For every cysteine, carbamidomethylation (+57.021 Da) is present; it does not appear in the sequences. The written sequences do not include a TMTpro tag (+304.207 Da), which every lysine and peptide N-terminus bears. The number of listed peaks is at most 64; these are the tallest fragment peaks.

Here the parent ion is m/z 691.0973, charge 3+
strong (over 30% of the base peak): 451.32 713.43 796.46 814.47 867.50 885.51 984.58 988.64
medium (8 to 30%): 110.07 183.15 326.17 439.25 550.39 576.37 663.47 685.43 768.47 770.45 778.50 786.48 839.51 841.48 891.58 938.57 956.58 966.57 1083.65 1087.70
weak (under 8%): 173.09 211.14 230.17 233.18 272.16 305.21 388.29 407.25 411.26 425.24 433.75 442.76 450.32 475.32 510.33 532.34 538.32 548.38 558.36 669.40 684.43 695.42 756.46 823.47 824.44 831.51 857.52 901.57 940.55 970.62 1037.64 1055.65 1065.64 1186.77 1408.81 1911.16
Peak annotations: 451.32: y1 +K | 550.39: y2 +V | 663.47: y3 +L | 778.50: y4 +D | 891.58: y5 +L | 988.64: y6 +P | 1087.70: y7 +V | 1186.77: y8 +V | 475.32: b2 +GL | 576.37: b3 +T | 713.43: b4 +H | 814.47: b5 +T | 885.51: b6 +A | 984.58: b7 +V | 1083.65: b8 +V | 1408.81: b11 +PLD | 970.62: y6-H2O | 558.36: b3-H2O | 695.42: b4-H2O | 796.46: b5-H2O | 867.50: b6-H2O | 966.57: b7-H2O | 1065.64: b8-H2O | 548.38: a3 | 685.43: a4 | 786.48: a5 | 857.52: a6 | 956.58: a7 | 1055.65: a8 | 173.09: int(TA) | 183.15: int(PL-CO) | 211.14: int(PL) | 272.16: int(TAV) | 326.17: int(PLD) | 425.24: int(VPLD) | 439.25: int(PLDL) | 538.32: int(PLDLV) | 110.07: imm. H | 305.21: intact tag
Assignment: GLTHTAVVPLDLVK (0.99)
PTMs: only the fixed ones
Chemical formula: C83[13C]14H165N19[15N]4O25
Precursor mass error: +0.1 ppm
Explained intensity: 88%
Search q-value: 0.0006
Specificity: one end was not made by the enzyme

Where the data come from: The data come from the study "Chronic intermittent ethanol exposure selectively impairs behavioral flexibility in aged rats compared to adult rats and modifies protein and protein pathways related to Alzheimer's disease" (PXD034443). The sample was prepared from Rattus norvegicus. The sample: material: hippocampus; time: aged (70 weeks old at start); tmt mix: ethanol gavage and water gavage rats; fraction: 13. Enzyme used for proteolysis: trypsin. Instrument for these spectra: Q Exactive HF.